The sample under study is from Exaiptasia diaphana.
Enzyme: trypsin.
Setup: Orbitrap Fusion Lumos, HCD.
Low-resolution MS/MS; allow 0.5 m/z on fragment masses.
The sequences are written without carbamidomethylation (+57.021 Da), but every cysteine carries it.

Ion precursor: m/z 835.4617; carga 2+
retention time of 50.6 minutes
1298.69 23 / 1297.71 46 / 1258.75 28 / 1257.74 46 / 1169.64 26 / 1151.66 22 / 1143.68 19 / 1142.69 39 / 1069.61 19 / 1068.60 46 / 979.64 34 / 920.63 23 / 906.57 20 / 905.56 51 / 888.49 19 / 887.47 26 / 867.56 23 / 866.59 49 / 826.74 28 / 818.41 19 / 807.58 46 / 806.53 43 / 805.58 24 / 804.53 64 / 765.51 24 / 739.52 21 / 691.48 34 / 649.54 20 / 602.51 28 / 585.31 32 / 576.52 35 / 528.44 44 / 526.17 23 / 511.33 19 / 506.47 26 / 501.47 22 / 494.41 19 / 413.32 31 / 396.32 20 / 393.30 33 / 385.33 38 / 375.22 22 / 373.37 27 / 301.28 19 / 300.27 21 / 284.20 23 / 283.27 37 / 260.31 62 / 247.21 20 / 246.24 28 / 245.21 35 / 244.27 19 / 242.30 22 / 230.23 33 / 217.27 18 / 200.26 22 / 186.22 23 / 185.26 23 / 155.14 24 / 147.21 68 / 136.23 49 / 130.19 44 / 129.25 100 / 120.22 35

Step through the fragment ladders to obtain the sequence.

Precursor neutral mass is 1668.909 Da (m/z 835.4617, charge state 2+).

For the y series, read from the C-terminus and start from water plus a proton (19.018):
y1 147.21: +128.19 = K/Q
y2 260.31: +113.10 = L/I
y3 373.37: +113.06 = L/I
y4 501.47: +128.10 = K/Q
y5 602.51: +101.04 = T
y6 765.51: +163.00 = Y
y7 866.59: +101.08 = T
y8 979.64: +113.05 = L/I
y9 1142.69: +163.05 = Y
y10 1257.74: +115.05 = D
MH+ - last y ion: 412.18 = a stretch of undetermined residues

Take a proton (1.007) as the start and read the b series from the N-terminus:
b2 186.22: +185.21 = maybe A + N, or G + K/Q; order not shown
b3 300.27: +114.05 = N
b4 413.32: +113.05 = L/I
b5 528.44: +115.12 = D
b6 691.48: +163.04 = Y
b7 804.53: +113.05 = L/I
b8 905.56: +101.03 = T
b9 1068.60: +163.04 = Y
b10 1169.64: +101.04 = T
b11 1297.71: +128.07 = K/Q
Delta mass, final b ion to full peptide (MH+ minus water): 354.20 = a stretch of undetermined residues

What the steps support is <gap 185.21>NLDYLTYT(K/Q)LL(K/Q); they leave the rest open. Read L as L or I.

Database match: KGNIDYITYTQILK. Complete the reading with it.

KG accounts for the 185.21 gap (calc. 185.116).
Total: 1668.909 Da calculated, 1668.909 Da from the precursor.

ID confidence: 99%
Ions assigned:
m/z 147.21: y1 +K
m/z 260.31: y2 +L
m/z 373.37: y3 +I
m/z 501.47: y4 +Q
m/z 602.51: y5 +T
m/z 765.51: y6 +Y
m/z 866.59: y7 +T
m/z 979.64: y8 +I
m/z 1142.69: y9 +Y
m/z 1257.74: y10 +D
m/z 186.22: b2 +KG
m/z 300.27: b3 +N
m/z 413.32: b4 +I
m/z 528.44: b5 +D
m/z 691.48: b6 +Y
m/z 804.53: b7 +I
m/z 905.56: b8 +T
m/z 1068.60: b9 +Y
m/z 1169.64: b10 +T
m/z 1297.71: b11 +Q
m/z 649.54: b11++
m/z 129.25: y1-H2O
m/z 242.30: y2-H2O
m/z 283.27: b3-NH3
m/z 396.32: b4-NH3
m/z 511.33: b5-NH3
m/z 887.47: b8-H2O
m/z 1151.66: b10-H2O
m/z 385.33: a4
m/z 826.74: precursor-H2O++
m/z 136.23: imm(Y)
m/z 805.58: b7 isotope
m/z 867.56: y7 isotope
m/z 906.57: b8 isotope
m/z 1069.61: b9 isotope
m/z 1143.68: y9 isotope
m/z 1258.75: y10 isotope
m/z 1298.69: b11 isotope